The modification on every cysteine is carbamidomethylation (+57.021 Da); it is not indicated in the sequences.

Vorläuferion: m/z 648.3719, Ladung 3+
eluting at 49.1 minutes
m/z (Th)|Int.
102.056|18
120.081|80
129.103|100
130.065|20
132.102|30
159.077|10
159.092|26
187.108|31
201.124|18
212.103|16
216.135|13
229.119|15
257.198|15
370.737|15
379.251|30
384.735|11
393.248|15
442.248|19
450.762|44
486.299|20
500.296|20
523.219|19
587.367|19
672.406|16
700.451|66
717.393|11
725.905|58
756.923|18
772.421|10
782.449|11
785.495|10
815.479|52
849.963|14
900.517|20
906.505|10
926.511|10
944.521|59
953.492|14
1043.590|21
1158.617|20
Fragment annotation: y1+ +L 132.102, y4+ +RWL 587.367, y5+ +L 700.451, y6+ +D 815.479, y7+ +E 944.521, y8+ +V 1043.590, y9+ +D 1158.617, b2+ +KK 257.198, b2++ 129.103, b6+ 672.406, b7+ +I 785.495, b7++ 393.248, b8+ +D 900.517, b8++ 450.762, b9++ +V 500.296, b13++ 756.923, b14++ +W 849.963, b15++ +L 906.505, y7-H2O+ 926.511, b7-NH3++ 384.735, b8-NH3++ 442.248, int. TG 159.077, int. ID-CO 201.124, int. ID 229.119, immonium E 102.056, immonium W 159.092
Best match: KKKTGEIDVEDLRWLL
Confidence: near certain
PTMs: none
Chemical formula: C88H147N23O26
Theoretical neutral mass: 1942.0888 Da
Precursor mass error: +2.6 ppm
Cleavages seen: 11 of 15
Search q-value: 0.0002

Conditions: This sample is of Macrostomum lignano origin. The sample: strain: DV1; material: tail tissue; extract: deglycosylated. Digestion enzyme: Lys-N. Spectra were acquired by HCD fragmentation; the instrument was Q Exactive.